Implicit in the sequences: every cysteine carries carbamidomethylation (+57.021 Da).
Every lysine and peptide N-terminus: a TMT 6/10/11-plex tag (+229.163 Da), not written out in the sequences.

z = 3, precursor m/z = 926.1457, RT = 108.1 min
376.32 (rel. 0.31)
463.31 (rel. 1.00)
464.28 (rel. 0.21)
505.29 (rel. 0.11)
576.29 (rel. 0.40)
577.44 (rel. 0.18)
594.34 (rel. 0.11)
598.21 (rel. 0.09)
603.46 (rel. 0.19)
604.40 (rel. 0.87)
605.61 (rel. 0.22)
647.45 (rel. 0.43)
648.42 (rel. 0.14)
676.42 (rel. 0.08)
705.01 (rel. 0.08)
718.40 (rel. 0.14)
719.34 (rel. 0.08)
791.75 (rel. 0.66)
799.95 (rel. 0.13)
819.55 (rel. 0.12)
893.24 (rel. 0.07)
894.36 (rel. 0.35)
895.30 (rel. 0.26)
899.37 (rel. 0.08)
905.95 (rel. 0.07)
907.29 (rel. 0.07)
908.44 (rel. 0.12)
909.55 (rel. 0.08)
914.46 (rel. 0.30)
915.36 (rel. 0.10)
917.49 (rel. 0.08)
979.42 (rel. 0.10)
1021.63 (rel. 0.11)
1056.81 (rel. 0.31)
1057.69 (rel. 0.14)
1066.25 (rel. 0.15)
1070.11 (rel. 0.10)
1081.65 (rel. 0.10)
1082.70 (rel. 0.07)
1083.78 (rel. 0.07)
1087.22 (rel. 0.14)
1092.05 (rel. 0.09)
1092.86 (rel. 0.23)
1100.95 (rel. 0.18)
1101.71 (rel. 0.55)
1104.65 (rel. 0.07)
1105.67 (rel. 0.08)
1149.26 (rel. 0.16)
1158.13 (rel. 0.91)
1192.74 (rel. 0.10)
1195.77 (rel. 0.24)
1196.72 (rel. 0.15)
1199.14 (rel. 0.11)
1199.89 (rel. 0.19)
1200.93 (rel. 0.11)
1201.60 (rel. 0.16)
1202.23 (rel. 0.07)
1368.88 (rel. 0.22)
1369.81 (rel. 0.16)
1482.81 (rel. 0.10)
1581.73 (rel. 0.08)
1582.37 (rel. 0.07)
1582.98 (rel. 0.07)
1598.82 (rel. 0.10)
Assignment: AGFVPSTTNTYNVNDM(ox)TAAISK
How sure: secure
PTMs: oxidation on M16
Elemental formula: C115[13C]8H196N28[15N]2O40S
Theoretical neutral mass: 2775.4155 Da
Error: -0.1 ppm
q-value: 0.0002
Order taken from the database: A1-F3, P5-T8
Fragment assignments: 463.31 y2 | 604.40 b4 | 791.75 b13(2+) | 647.45 y4 | 576.29 y3 | 894.36 y14(2+) | 1056.81 b18-H2O(2+) | 376.32 y1 | 1195.77 y9 | 1368.88 b11 | 464.28 y2 iso1 | 603.46 b10(2+) | 1100.95 b19(2+) | 577.44 y3 iso1 | 1369.81 b11 iso1 | 1196.72 y9 iso1 | 648.42 y4 iso1 | 1087.22 y18(2+) | 718.40 y5 | 819.55 y6 | 505.29 b3 | 979.42 b16(2+) | 1081.65 y8 | 1482.81 b12 | 1092.05 b19-H2O(2+) | 705.01 y11(2+) | 719.34 y5 iso1 | 1581.73 b13 | 905.95 b15(2+) | 1104.65 b9 | 1082.70 y8 iso1

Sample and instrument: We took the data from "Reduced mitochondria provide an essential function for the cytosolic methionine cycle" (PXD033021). This one is from Paratrimastix pyriformis. Sample conditions: material: cells; tmt channels: differential centrifugation subcellular fractions (LOPIT). The peptides come from proteins digested with trypsin. Data were collected with CID fragmentation on Orbitrap Fusion. Fragment m/z values are accurate only to about 0.5.